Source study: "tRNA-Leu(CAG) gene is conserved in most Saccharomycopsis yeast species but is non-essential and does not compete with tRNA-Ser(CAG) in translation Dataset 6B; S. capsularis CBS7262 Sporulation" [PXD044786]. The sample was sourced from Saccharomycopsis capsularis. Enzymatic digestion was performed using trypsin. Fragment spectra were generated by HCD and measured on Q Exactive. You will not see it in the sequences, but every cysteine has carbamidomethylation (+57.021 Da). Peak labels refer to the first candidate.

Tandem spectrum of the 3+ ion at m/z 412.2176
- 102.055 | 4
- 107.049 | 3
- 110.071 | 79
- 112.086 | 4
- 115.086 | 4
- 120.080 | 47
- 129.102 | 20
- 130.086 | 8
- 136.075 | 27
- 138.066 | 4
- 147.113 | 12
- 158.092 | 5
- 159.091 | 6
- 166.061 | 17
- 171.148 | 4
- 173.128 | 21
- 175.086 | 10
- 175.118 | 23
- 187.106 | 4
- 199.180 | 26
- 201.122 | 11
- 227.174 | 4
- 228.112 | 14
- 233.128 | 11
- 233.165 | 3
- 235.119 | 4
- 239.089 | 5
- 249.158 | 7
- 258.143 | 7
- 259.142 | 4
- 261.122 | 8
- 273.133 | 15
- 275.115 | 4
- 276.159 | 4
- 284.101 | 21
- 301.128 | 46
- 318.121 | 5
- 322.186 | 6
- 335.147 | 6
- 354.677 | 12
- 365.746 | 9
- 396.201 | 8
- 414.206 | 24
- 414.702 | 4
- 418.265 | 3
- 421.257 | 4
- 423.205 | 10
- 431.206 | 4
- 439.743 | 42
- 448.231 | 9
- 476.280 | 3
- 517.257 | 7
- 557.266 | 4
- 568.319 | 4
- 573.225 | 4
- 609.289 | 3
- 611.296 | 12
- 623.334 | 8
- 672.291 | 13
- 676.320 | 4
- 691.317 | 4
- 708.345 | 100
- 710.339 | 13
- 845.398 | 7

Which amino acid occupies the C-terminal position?
Arginine, i.e. R.

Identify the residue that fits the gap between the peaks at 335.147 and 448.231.
Measured gap 113.084 versus residue mass 113.084: a match to leucine or isoleucine (L/I).

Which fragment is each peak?
175.118 (y1); 335.147 (y2); 448.231 (y3); 611.296 (y4); 708.345 (y5); 354.677 (y5²⁺); 845.398 (y6); 423.205 (y6²⁺); 227.174 (b2); 158.092 (y1-NH3); 318.121 (y2-NH3); 431.206 (y3-NH3); 691.317 (y5-NH3); 199.180 (a2); 233.128 (int. PY-CO); 235.119 (int. HP); 261.122 (int. PY); 273.133 (int. YH-CO); 301.128 (int. YH); 110.071 (imm H); 112.086 (imm R-NH3); 136.075 (imm Y)

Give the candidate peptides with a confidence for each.
  LLYHPYICR: 99%

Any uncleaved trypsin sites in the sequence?
None present.

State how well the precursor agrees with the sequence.
Expected m/z 412.2182; deviation -1.5 ppm.

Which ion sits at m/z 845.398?
The peak at m/z 845.398 is assigned to y6, which represents the last 6 residues (HPYICR), charge 1+.